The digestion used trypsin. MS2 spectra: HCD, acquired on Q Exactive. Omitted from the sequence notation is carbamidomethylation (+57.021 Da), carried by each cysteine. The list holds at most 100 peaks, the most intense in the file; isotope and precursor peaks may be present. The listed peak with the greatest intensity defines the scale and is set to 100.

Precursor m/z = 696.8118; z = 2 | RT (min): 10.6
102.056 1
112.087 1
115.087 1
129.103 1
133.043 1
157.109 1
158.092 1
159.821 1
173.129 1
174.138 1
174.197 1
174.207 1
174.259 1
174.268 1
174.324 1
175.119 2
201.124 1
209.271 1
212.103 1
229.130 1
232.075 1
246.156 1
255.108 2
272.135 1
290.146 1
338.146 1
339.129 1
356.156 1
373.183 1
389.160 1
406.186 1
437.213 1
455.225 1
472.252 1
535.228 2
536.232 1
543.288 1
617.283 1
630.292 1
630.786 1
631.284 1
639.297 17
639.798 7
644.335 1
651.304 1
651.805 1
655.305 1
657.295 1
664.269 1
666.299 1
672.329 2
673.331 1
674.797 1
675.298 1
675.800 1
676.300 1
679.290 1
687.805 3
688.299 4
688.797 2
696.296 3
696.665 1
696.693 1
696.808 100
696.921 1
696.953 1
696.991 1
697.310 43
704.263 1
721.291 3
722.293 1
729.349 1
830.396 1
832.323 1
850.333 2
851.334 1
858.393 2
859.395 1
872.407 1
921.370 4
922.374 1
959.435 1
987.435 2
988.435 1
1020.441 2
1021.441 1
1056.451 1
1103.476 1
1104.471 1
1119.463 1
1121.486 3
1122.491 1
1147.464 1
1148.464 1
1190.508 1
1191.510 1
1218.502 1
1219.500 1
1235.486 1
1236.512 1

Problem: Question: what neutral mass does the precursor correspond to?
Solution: It is 1391.609 Da, since (m/z − 1.00728) × 2 gives that value.

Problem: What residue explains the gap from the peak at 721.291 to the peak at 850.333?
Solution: Peak-to-peak difference 129.042; matches glutamate (E), residue mass 129.043.

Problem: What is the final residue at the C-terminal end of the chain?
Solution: R (arginine).

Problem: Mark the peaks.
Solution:
175.12  y1 +R
246.16  y2 +A
406.19  y3 +C
535.23  y4 +E
664.27  y5 +E
721.29  y6 +G
850.33  y7 +E
921.37  y8 +A
1020.44  y9 +V
1121.49  y10 +T
639.30  y11^2+ +R
272.14  b2 +DR
373.18  b3 +T
472.25  b4 +V
543.29  b5 +A
672.33  b6 +E
729.35  b7 +G
858.39  b8 +E
987.44  b9 +E
1147.46  b10 +C
1218.50  b11 +A
157.11  y1-18
158.09  y1-17
229.13  y2-17
389.16  y3-17
704.26  y6-17
832.32  y7-18
1103.48  y10-18
630.29  y11-18^2+
630.79  y11-17^2+
255.11  b2-17
356.16  b3-17
455.23  b4-17
655.31  b6-17
644.34  a6
830.40  a8
959.44  a9
1190.51  a11
687.81  parent-18^2+
688.30  parent-17^2+
696.81  parent^2+
173.13  int(TV-28)
201.12  int(TV)
232.08  int(CA)
102.06  imm E
112.09  imm R-17
133.04  imm C(cam)
536.23  y4 iso1
631.28  y11-17^2+ iso1
639.80  y11^2+ iso1
673.33  b6 iso1
688.80  parent-17^2+ iso1
722.29  y6 iso1
851.33  y7 iso1
859.40  b8 iso1
922.37  y8 iso1
988.44  b9 iso1
1021.44  y9 iso1
1104.47  y10-18 iso1
1122.49  y10 iso1
1148.46  b10 iso1
1191.51  a11 iso1
1219.50  b11 iso1

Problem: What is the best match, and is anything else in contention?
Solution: DRTVAEGEECAR
Probability: 99%

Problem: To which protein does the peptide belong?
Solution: Caveolae-associated protein 4 (CAVIN4, Q5BKX8), residues 279 to 290.

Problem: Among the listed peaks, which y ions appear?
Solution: y1, y2, y3, y4, y5, y6, y7, y8, y9, y10 and y11.

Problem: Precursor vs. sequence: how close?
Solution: -0.6 ppm, based on a calculated m/z of 696.8122.